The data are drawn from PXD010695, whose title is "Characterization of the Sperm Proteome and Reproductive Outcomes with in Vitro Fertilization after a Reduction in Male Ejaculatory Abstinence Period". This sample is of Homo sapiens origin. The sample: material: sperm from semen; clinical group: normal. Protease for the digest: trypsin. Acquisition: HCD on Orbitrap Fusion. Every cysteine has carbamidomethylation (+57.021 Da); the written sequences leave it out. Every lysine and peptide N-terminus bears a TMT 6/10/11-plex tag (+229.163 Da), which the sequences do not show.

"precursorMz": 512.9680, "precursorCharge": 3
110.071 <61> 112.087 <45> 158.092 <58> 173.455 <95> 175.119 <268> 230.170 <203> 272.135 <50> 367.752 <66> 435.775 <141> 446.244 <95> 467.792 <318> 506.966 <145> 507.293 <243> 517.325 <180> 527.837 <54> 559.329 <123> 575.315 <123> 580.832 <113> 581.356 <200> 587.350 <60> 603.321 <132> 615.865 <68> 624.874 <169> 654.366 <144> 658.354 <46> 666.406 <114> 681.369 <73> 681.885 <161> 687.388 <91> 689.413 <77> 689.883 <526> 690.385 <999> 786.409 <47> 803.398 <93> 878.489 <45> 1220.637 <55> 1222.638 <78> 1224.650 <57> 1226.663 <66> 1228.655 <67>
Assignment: FKAEVQSNR - 0.99
Modified residues: only the fixed ones; Error: -0.3 ppm; Explained intensity: 44%; Cleavages seen: 7 of 8; Observed mass: 1535.882 Da; Order not fixed by the main ion series: A3-E4
Peak annotations: 112.087 (Imm-R-NH3), 158.092 (y(1)-NH3), 175.119 (y(1)), 230.170 (tag ion), 272.135 (y(2)-NH3), 367.752 (b(2)²⁺), 467.792 (b(4)²⁺), 506.966 (parent-H2O³⁺), 507.293 (parent-NH3³⁺), 517.325 (b(5)²⁺), 580.832 (y(8)²⁺), 581.356 (b(6)²⁺), 603.321 (y(5)), 615.865 (b(7)-H2O²⁺), 624.874 (b(7)²⁺), 681.885 (b(8)²⁺), 803.398 (y(7))